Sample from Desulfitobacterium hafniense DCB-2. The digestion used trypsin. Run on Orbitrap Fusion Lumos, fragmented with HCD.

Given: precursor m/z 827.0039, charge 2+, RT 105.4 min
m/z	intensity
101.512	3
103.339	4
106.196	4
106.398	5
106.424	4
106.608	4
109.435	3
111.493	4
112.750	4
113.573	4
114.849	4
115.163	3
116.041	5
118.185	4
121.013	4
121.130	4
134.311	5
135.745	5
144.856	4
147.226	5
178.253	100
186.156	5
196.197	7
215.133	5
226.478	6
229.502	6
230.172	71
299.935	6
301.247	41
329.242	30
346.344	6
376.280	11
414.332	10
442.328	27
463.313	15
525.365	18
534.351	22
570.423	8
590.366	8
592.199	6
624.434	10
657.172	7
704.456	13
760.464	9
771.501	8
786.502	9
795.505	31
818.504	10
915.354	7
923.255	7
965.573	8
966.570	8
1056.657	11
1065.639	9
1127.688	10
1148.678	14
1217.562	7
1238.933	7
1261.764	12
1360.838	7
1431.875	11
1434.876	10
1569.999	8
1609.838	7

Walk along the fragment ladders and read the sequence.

The precursor ion at m/z 827.0039 carries charge 2+, so its neutral mass is 1651.993 Da.

Series: y; read from: C-terminus; start: water plus a proton (19.018):
y1 376.280: +357.262 = K(+229.16)
y2 463.313: +87.033 = S
y3 534.351: +71.038 = A
y5 704.456: +170.105 = a gap (could be A + V, or G + L/I, in either order)
y6 818.504: +114.048 = N
y7 965.573: +147.069 = F
MH+ exceeds the last y ion by 687.43, corresponding to an unassigned stretch

b ions, from the N-terminus, starting at a proton (1.007):
b1 329.242: +328.235 = V with the terminal +229.16
b2 442.328: +113.086 = L/I

Joining the ladders at b 442.328 and y 965.573: 246.11 = a gap (could be M(+15.99) + V, in either order)

Combined: (tmt)-VL<gap 246.11>FN<gap 170.105>ASK(tmt). These steps give only the mass of each gap. L = Leu or Ile.

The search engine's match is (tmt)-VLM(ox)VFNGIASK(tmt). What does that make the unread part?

Gap 246.11 -> M(ox)V (246.104)
Gap 170.105 -> GI (170.106)
Calculated mass 1651.974 Da; observed 1651.993 Da.

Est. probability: 99%
Assignments: 376.280: y1, 463.313: y2, 534.351: y3, 704.456: y5, 818.504: y6, 965.573: y7, 329.242: b1, 442.328: b2, 525.365: b3-CH4SO, 624.434: b4-CH4SO, 771.501: b5-CH4SO, 301.247: a1, 414.332: a2, 230.172: cleaved tag, 966.570: y7 13C